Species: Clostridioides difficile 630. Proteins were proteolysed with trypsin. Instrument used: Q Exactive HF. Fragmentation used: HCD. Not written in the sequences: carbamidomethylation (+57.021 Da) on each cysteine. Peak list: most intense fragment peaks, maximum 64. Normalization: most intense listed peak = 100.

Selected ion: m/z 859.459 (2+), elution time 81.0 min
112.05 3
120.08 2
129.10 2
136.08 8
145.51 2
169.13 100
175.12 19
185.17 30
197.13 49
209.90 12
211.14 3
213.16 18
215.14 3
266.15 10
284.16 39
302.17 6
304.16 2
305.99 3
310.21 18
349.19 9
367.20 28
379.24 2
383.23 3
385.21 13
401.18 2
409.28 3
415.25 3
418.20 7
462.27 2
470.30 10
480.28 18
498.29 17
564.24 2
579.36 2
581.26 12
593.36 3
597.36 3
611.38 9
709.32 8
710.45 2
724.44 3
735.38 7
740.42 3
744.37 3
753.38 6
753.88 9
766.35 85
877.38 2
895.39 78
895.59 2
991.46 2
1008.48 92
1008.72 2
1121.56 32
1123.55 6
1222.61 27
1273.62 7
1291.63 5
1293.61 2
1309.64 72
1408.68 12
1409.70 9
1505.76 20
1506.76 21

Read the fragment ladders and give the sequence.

The uncharged mass of the precursor at m/z 859.459 (2+) is 1716.903 Da.

y ladder, starting at 19.018 for water plus a proton, read from the C-terminus:
y1 175.12: +156.10 = R
y2 304.16: +129.04 = E
y3 418.20: +114.04 = N
y4 581.26: +163.06 = Y
y5 709.32: +128.06 = Q
y6 766.35: +57.03 = G
y7 895.39: +129.04 = E
y8 1008.48: +113.09 = L/I
y9 1121.56: +113.08 = L/I
y10 1222.61: +101.05 = T
y11 1309.64: +87.03 = S
y13 1505.76: +196.12 = tentatively P + V, order unknown
The last y ion falls 212.15 short of MH+, which corresponds to tentatively L/I + V, order unknown

b series, read from the N-terminus, beginning at a proton (1.007):
b2 213.16: +212.15 = tentatively L/I + V, order unknown
b3 310.21: +97.05 = P
b4 409.28: +99.07 = V
b6 597.36: +188.08 = tentatively G + M, or S + T, order unknown
b7 710.45: +113.09 = L/I

From these steps alone: [212.15]PVSTLLEGQYNER. Read L as L or I.

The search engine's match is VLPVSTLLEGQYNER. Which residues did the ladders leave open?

212.15 = VL (calculated 212.152)
Peptide mass: 1716.905 Da (calculated).

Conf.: 0.99
Matched peaks:
- 175.12: y1 +R
- 304.16: y2 +E
- 418.20: y3 +N
- 581.26: y4 +Y
- 709.32: y5 +Q
- 766.35: y6 +G
- 895.39: y7 +E
- 1008.48: y8 +L
- 1121.56: y9 +L
- 1222.61: y10 +T
- 1309.64: y11 +S
- 1408.68: y12 +V
- 1505.76: y13 +P
- 753.38: y13^2+
- 213.16: b2 +VL
- 310.21: b3 +P
- 409.28: b4 +V
- 597.36: b6 +ST
- 710.45: b7 +L
- 401.18: y3-NH3
- 564.24: y4-NH3
- 877.38: y7-H2O
- 991.46: y8-NH3
- 1291.63: y11-H2O
- 744.37: y13-H2O^2+
- 579.36: b6-H2O
- 185.17: a2
- 169.13: internal PV-CO
- 197.13: internal PV
- 211.14: internal LP
- 215.14: internal TL
- 266.15: internal PVS-H2O
- 284.16: internal PVS
- 302.17: internal STL
- 385.21: internal PVST
- 415.25: internal STLL
- 498.29: internal PVSTL
- 611.38: internal PVSTLL
- 136.08: imm Y
- 753.88: y13^2+ M+1
- 1506.76: y13 M+1